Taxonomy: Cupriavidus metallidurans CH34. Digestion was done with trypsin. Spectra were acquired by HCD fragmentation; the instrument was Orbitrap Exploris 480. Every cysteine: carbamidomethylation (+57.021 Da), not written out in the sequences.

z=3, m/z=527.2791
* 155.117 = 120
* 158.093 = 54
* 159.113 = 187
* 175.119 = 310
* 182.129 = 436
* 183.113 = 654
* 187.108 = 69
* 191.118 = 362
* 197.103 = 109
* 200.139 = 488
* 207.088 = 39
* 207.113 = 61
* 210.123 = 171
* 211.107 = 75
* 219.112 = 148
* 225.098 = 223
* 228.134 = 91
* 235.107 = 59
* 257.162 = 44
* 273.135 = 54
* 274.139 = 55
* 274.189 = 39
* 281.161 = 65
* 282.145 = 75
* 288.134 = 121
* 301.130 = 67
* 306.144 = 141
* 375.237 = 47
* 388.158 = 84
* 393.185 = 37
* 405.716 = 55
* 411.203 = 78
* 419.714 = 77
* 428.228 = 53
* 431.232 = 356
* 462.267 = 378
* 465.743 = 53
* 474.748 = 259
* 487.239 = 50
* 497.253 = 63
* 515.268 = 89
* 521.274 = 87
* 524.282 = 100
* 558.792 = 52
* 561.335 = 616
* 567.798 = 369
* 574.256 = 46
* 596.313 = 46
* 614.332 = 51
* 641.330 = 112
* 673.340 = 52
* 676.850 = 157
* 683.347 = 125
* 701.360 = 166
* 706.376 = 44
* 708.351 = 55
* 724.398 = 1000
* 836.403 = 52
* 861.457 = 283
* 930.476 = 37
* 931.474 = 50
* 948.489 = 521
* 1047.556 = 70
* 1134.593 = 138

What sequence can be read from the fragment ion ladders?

Precursor record: m/z 527.2791 | charge 3+ | neutral mass 1578.815 Da.

Start at 19.018 (water plus a proton) and follow the y series from the C-terminus:
y1 175.119: +156.101 = R
y2 274.189: +99.070 = V
y3 375.237: +101.048 = T
y4 462.267: +87.030 = S
y5 561.335: +99.068 = V
y6 724.398: +163.063 = Y
y7 861.457: +137.059 = H
y8 948.489: +87.032 = S
y9 1047.556: +99.067 = V
y10 1134.593: +87.037 = S
Last y -> MH+ (whole peptide): 445.23 = an open gap

So far the sequence reads [gap 445.23]SVSHYVSTVR, with masses in place of the unread parts.

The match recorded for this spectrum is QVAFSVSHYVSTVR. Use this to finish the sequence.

445.23 = QVAF (calculated 445.233)
The whole peptide comes to 1578.815 Da, against 1578.815 measured.

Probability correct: 99%
Marked peaks: 175.119 y1; 274.189 y2; 375.237 y3; 462.267 y4; 561.335 y5; 724.398 y6; 861.457 y7; 431.232 y7++; 948.489 y8; 474.748 y8++; 1047.556 y9; 524.282 y9++; 1134.593 y10; 567.798 y10++; 641.330 y11++; 676.850 y12++; 228.134 b2; 158.093 y1-NH3; 257.162 y2-NH3; 930.476 y8-H2O; 465.743 y8-H2O++; 558.792 y10-H2O++; 210.123 b2-H2O; 211.107 b2-NH3; 281.161 b3-H2O; 282.145 b3-NH3; 428.228 b4-H2O; 614.332 b6-H2O; 701.360 b7-H2O; 419.714 b8-H2O++; 200.139 a2; 521.274 precursor-H2O+++; 159.113 internal SV-CO; 187.108 internal SV; 191.118 internal AF-CO; 197.103 internal SH-CO; 207.088 internal SH-H2O; 207.113 internal FS-CO; 219.112 internal AF; 225.098 internal SH; 235.107 internal FS; 273.135 internal HY-CO; 274.139 internal SVS; 288.134 internal AFS-H2O; 301.130 internal HY; 306.144 internal AFS; 388.158 internal SHY